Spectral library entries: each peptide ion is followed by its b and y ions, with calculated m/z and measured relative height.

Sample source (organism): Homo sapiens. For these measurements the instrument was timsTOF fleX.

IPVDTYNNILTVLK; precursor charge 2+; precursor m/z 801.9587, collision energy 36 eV
(211.144 492) b2
(260.197 78) y2
(310.213 406) b3
(359.265 500) y3
(425.239 999) b4
(460.313 351) y4
(526.287 382) b5
(573.397 94) y5
(686.481 351) y6
(689.350 180) b6
(800.524 546) y7
(803.393 273) b7
(914.567 484) y8
(917.436 320) b8
(1030.520 359) b9
(1077.630 453) y9
(1143.604 70) b10
(1178.678 718) y10
(1244.652 140) b11
(1293.705 398) y11
(1343.721 70) b12
(1392.773 219) y12
(1456.805 70) b13
(1489.826 226) y13

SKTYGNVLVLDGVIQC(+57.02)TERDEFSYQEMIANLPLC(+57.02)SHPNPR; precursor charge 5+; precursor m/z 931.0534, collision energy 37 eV
(272.172 515) y2
(483.267 547) y4
(538.311 715) b10++
(539.267 957) y9++
(595.809 536) y10++
(595.824 641) b11++
(620.326 242) y5
(624.335 652) b12++
(651.310 662) b6
(652.830 915) y11++
(673.869 999) b13++
(688.349 957) y12++
(730.411 831) b14++
(744.891 347) y13++
(750.378 116) b7
(794.441 558) b15++
(810.411 589) y14++
(863.462 452) b8
(867.389 463) y7
(874.932 768) y15++
(938.961 558) y16++
(962.531 484) b9
(1020.493 463) y17++
(1064.009 95) y18++
(1067.552 547) b19++
(1075.615 273) b10
(1077.526 505) y9
(1137.543 568) y19++
(1189.586 778) b21++
(1190.610 116) y10
(1247.663 484) b12
(1263.121 484) b22++
(1304.653 473) y11
(1306.637 662) b23++
(1346.731 768) b13
(1388.168 526) b24++
(1452.198 631) b25++
(1516.719 442) b26++

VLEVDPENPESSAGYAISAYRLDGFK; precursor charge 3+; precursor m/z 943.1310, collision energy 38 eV
(342.202 774) b3
(441.271 662) b4
(556.298 549) b5
(653.350 387) b6
(782.393 450) b7
(966.479 225) y18++
(1023.500 824) y19++
(1136.548 999) y21++
(1169.631 112) y10
(1194.061 587) y22++
(1209.563 387) b11
(1531.790 524) y14

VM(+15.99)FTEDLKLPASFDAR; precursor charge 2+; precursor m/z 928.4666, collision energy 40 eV
(495.227 923) b4
(624.270 605) b5
(666.321 363) y6
(739.297 954) b6
(763.373 575) y7
(852.381 741) b7
(876.457 272) y8
(980.476 757) b8
(1004.552 318) y9
(1093.560 212) b9
(1117.636 151) y10
(1361.706 303) y12
(1462.754 999) y13

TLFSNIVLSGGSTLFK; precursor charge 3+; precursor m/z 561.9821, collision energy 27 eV
(407.265 215) y3
(449.239 242) b4
(508.313 349) y4
(561.332 306) y11++
(563.282 462) b5
(595.345 129) y5
(652.366 612) y6
(676.366 451) b6
(709.388 913) y7
(775.435 349) b7
(796.420 999) y8
(888.519 48) b8
(909.504 338) y9
(1008.572 215) y10

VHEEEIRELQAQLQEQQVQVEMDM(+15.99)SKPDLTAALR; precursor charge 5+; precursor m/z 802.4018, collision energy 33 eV
(237.135 237) b2
(511.749 112) b8++
(609.829 297) y11++
(624.262 51) b5
(632.320 349) b10++
(644.409 42) y6
(667.343 446) y12++
(667.839 362) b11++
(731.868 279) b12++
(732.863 585) y13++
(788.410 400) b13++
(797.384 999) y14++
(846.918 330) y15++
(856.489 251) y8
(910.948 516) y16++
(916.961 339) b15++
(960.482 283) y17++
(980.990 344) b16++
(1024.511 158) y18++
(1045.019 209) b17++
(1153.062 395) y20++
(1158.583 167) b19++
(1208.117 358) b20++
(1217.091 121) y21++
(1263.633 98) b10

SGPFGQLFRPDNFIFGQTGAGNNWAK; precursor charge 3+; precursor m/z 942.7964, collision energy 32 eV
(495.761 185) b9++
(523.754 680) y10++
(625.799 193) y12++
(632.315 369) y5
(658.823 739) b12++
(687.346 260) b7
(689.337 504) y6
(732.357 999) b13++
(755.875 218) y14++
(788.899 604) b14++
(817.395 227) y8
(862.433 655) b15++
(918.443 201) y9
(954.973 453) b17++
(990.516 462) b9
(1005.497 243) b18++
(1069.526 554) b20++
(1070.522 378) y19++
(1098.037 520) b21++
(1103.523 84) y11
(1127.064 453) y20++
(1155.059 630) b22++
(1219.604 722) y22++
(1250.591 470) y12
(1340.638 798) b25++

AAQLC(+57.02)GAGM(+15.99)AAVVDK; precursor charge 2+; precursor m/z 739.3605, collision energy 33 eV
(271.140 270) b3
(361.208 531) y3
(384.224 864) b4
(460.277 510) y4
(531.314 489) y5
(544.255 708) b5
(601.276 749) b6
(602.351 999) y6
(672.313 448) b7
(729.335 770) b8
(749.386 364) y7
(806.408 531) y8
(876.370 520) b9
(877.445 94) y9
(934.466 749) y10
(1094.497 208) y11
(1117.513 364) b12
(1207.581 562) y12
(1216.581 593) b13

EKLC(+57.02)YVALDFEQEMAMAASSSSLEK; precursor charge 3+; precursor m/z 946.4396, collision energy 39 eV
(440.225 999) y9++
(476.271 577) y4
(531.260 221) b4
(563.304 259) y5
(684.829 826) b11++
(737.368 365) y7
(808.405 989) y8
(879.442 624) y9

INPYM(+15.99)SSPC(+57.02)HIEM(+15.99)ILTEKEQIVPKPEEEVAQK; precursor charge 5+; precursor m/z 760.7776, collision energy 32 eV
(465.232 999) y8++
(488.250 894) b4
(627.340 434) y11++
(635.286 394) b5
(658.792 815) b11++
(703.362 710) y6
(747.912 697) y13++
(809.350 631) b7
(812.433 171) y14++
(832.405 302) y7
(929.457 342) y8
(941.002 683) y16++
(991.526 539) y17++
(1048.068 907) y18++
(1154.605 421) y10
(1178.127 868) y20++
(1242.649 683) y21++
(1274.100 776) b21++